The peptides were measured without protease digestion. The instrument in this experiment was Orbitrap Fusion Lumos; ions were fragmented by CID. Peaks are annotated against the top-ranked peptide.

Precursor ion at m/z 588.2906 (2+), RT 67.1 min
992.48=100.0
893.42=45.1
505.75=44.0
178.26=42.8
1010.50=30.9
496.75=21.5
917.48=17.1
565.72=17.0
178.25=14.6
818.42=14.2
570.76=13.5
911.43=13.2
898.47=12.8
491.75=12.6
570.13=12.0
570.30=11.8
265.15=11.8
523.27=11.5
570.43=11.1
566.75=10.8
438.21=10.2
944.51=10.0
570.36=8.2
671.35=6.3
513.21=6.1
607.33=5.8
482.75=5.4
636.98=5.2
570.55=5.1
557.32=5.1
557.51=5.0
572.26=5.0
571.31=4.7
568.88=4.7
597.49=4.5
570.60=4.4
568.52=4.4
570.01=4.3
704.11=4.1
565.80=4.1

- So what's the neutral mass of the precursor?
  By the relation M = (m/z − 1.00728) × 2, M is 1174.567 Da.

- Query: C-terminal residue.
  It is phenylalanine (F).

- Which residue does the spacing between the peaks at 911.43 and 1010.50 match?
  The observed gap, 99.07, agrees with the residue mass of valine (V), 99.07.

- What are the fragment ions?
  265.15 y2
671.35 y5
818.42 y6
917.48 y7
911.43 b7
1010.50 b8
505.75 b8++
893.42 b7-H2O
992.48 b8-H2O
496.75 b8-H2O++

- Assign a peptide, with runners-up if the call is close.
  EEVFRSYVF (very strong)

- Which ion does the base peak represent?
  At m/z 992.48 the ion is b8-H2O, which denotes the first 8 residues (EEVFRSYV), charge 1+ after loss of water.